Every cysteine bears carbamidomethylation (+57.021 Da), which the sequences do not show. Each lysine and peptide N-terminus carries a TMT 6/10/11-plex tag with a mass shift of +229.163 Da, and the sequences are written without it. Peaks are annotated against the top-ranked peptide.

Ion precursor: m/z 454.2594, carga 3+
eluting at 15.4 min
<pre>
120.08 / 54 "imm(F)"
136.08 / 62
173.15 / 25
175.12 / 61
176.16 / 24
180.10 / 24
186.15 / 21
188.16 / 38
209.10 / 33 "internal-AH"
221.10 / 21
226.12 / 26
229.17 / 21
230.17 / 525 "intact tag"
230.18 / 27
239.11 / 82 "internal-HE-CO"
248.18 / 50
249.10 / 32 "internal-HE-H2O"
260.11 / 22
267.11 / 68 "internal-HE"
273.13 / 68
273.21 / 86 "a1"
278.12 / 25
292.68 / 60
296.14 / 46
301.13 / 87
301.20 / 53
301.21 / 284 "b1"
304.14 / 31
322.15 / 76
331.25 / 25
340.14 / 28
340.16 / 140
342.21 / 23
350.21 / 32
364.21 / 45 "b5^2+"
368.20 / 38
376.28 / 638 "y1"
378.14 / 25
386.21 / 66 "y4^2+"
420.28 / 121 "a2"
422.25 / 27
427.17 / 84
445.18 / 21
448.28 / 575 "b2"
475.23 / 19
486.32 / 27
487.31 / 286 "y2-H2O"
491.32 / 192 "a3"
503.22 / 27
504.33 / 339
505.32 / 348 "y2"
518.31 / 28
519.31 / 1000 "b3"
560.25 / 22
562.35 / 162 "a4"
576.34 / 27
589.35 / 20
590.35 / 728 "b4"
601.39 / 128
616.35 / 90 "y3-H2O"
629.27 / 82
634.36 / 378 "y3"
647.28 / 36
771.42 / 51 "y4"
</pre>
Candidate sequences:
1) AFAAHEEK (99%)
PTMs: only the fixed ones; Molecular formula: C56[13C]8H99N13[15N]2O17; Monoisotopic mass: 1359.7552 Da; Matched intensity: 74%; Measured neutral mass: 1359.756 Da; Order not fixed by the main ion series: none

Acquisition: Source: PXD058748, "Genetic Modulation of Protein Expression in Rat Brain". Organism(s): Rattus norvegicus. Recorded for this sample: material: whole brain. The proteins had been digested by trypsin. Recorded with HCD fragmentation (instrument: Orbitrap Fusion).